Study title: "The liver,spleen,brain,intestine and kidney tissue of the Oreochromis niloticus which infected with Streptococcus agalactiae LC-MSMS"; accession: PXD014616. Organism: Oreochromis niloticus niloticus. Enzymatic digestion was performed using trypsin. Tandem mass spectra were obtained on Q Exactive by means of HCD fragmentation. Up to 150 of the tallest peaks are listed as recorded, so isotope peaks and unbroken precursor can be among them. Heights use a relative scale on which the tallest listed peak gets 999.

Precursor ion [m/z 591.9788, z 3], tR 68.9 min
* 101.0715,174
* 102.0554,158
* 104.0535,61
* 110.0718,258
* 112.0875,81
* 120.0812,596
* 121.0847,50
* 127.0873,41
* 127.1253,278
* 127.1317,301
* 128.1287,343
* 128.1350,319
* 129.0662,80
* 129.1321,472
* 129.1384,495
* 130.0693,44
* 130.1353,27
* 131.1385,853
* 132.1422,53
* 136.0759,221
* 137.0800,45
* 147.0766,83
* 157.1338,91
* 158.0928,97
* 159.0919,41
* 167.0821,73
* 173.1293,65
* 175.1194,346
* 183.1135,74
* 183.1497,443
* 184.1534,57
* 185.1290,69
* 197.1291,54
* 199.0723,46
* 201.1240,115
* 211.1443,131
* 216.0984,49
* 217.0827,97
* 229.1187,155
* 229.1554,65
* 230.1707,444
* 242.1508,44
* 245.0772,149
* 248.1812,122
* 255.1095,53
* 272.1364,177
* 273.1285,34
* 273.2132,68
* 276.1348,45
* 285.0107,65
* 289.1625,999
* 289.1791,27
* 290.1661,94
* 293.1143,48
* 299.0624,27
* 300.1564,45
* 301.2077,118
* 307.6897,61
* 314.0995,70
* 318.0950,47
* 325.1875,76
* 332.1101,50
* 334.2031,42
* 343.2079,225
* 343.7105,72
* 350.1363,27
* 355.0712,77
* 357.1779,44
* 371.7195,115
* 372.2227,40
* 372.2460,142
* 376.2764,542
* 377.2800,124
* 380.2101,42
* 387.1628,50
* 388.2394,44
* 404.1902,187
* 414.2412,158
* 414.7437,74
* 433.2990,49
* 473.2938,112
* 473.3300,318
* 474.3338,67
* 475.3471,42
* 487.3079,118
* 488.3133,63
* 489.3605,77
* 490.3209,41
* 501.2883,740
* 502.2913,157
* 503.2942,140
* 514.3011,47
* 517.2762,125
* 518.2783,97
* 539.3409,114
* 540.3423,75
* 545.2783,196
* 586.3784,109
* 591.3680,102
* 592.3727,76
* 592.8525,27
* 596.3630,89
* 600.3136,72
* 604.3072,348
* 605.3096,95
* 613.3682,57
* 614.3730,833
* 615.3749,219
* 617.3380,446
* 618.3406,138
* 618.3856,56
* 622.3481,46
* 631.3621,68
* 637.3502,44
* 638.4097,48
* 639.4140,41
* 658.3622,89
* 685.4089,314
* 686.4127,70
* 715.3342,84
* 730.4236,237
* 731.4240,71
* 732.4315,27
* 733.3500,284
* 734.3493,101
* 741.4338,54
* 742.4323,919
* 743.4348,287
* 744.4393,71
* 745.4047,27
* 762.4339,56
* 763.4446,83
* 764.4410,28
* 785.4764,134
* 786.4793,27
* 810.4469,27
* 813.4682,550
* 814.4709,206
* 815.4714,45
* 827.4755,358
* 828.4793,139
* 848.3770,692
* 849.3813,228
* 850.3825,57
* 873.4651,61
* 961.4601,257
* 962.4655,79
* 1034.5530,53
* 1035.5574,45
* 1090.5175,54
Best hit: (tmt)-AAELAGALDESLN(deam)NR [secure]
Mods: a TMT 6/10/11-plex tag on the N-terminus and deamidation on N13
Elemental formula: C71[13C]4H125N20[15N]O28
Theoretical neutral mass: 1772.9107 Da
Mass error: +2.2 ppm
Intensity explained: 63%
Bonds covered: 14 of 14
Species: Oreochromis niloticus
Precursor neutral mass: 1772.915 Da
Stretches of unproven order: none
Peak identities: 175.12 = y1; 289.16 = y2; 404.19 = y3; 517.28 = y4; 604.31 = y5; 733.35 = y6; 848.38 = y7; 961.46 = y8; 301.21 = b1; 372.25 = b2; 501.29 = b3; 614.37 = b4; 685.41 = b5; 742.43 = b6; 813.47 = b7; 158.09 = y1-NH3; 272.14 = y2-NH3; 387.16 = y3-NH3; 715.33 = y6-H2O; 596.36 = b4-H2O; 273.21 = a1; 473.29 = a3; 586.38 = a4; 785.48 = a7; 101.07 = AG-CO internal; 129.07 = AG internal; 157.13 = LA-CO internal; 173.13 = SL-CO internal; 183.11 = SL-H2O internal; 185.13 = LA internal; 199.07 = ES-H2O internal; 201.12 = SL internal; 217.08 = ES internal; 229.12 = LD internal; 242.15 = LAG internal; 245.08 = DE internal; 300.16 = ALD internal; 314.10 = DES-H2O internal; 332.11 = DES internal; 357.18 = GALD internal; 102.06 = imm E; 112.09 = imm R-NH3; 230.17 = whole tag; 127.13 = tag reporter; 127.13 = tag reporter; 128.13 = tag reporter; 128.14 = tag reporter; 129.13 = tag reporter; 129.14 = tag reporter; 130.14 = tag reporter; 131.14 = tag reporter; 132.14 = tag reporter iso1; 290.17 = y2 iso1; 502.29 = b3 iso1; 605.31 = y5 iso1; 615.37 = b4 iso1; 686.41 = b5 iso1; 734.35 = y6 iso1; 743.43 = b6 iso1; 744.44 = b6 iso2; 786.48 = a7 iso1; 814.47 = b7 iso1; 815.47 = b7 iso2; 849.38 = y7 iso1; 850.38 = y7 iso2; 962.47 = y8 iso1